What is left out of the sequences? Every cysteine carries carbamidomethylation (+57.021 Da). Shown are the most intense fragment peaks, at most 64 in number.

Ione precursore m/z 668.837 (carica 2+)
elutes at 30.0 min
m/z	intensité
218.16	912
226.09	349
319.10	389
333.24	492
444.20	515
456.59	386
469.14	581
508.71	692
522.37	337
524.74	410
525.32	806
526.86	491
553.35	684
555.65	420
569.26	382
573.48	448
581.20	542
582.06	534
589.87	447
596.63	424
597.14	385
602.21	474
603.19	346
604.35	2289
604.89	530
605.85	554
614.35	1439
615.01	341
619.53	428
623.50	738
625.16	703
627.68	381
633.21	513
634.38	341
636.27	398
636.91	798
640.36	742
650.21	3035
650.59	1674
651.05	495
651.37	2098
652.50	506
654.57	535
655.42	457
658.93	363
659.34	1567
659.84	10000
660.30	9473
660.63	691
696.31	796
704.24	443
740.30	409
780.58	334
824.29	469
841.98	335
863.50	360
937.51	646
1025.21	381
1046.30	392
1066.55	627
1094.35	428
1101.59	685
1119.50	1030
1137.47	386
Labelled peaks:
218.16 y2
333.24 y3
569.26 y10^2+
659.84 precursor-H2O^2+
696.31 y6
937.51 y8
1066.55 y9
1101.59 b10-H2O
1119.50 b10
Match: QAAELKAEYDAK (secure, 99%)
Modifications: none
Monoisotopic mass: 1335.6670 Da
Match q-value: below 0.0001
From protein: HMG box domain-containing protein (AB1Y20_011302, A0AB34INW2)
Protein's organism: Prymnesium parvum
Measured neutral mass: 1335.659 Da
Residues the ladder does not order: Q1-A2, L5-K6, A7-Y9, A11-K12

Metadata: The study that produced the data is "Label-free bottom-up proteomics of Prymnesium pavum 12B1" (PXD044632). Material from Prymnesium parvum was analysed. Sample conditions: strain: 12B1; material: lyophilized cell pellet; extract: tryptic peptides (urea/SDS lysate). The protease here was trypsin. Instrument: Orbitrap Fusion, CID. Fragments were measured at unit resolution, so match them within 0.5 m/z.